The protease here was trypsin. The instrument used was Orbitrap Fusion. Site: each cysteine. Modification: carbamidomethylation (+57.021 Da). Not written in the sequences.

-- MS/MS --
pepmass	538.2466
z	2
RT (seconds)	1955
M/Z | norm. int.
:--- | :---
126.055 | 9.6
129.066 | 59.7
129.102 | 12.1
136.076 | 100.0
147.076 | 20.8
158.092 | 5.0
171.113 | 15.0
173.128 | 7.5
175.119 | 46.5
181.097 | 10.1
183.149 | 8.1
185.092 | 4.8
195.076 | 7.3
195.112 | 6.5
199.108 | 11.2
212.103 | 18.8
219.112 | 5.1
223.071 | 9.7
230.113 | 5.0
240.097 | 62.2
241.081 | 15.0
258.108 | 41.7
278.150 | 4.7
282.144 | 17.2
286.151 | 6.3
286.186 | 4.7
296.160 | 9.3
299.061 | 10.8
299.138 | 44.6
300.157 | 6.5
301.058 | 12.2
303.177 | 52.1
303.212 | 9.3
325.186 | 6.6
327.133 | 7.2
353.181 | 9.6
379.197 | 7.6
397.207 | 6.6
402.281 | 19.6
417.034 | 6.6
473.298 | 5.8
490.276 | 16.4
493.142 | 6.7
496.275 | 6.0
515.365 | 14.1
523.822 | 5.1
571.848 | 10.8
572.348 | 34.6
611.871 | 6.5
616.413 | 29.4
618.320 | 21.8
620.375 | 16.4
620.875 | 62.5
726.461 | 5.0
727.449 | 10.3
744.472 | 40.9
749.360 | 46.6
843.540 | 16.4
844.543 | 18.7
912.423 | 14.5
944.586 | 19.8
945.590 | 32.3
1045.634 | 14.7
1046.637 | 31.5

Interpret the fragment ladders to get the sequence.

Since the precursor at m/z 538.2466 has charge 2+, its neutral mass is 1074.479 Da.

y series | from C-terminus | start H2O + H+ (19.018):
y1 175.119: +156.101 = R
y2 303.177: +128.058 = Q
y? 618.320: +315.143 = an unresolved gap
y? 749.360: +131.040 = M
y? 912.423: +163.063 = Y
Final y -> MH+: 163.06 = Y

Sequence with mass gaps: YYM<gap 315.143>QR.

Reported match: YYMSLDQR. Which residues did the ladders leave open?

315.143: SLD, 315.143 by calculation
Whole peptide: calculated 1074.480 Da, measured 1074.479.

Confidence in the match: almost certain, 99%
What each peak is:
immonium Y	136.076
y2+	303.177
y6+	749.360
y1+	175.119
a2+	299.138
y5+	618.320
y7+	912.423
b2+	327.133
y2-NH3+	286.151
y1-NH3+	158.092
Likely interfering peptide: EQLPPTTVQTIVKR/3 at m/z 537.31, with b2+ 258.108, y2+ 303.212, y3+ 402.281, y4+ 515.365, y5+ 616.413, y6+ 744.472, y7+ 843.540, y8+ 944.586, y9+ 1045.634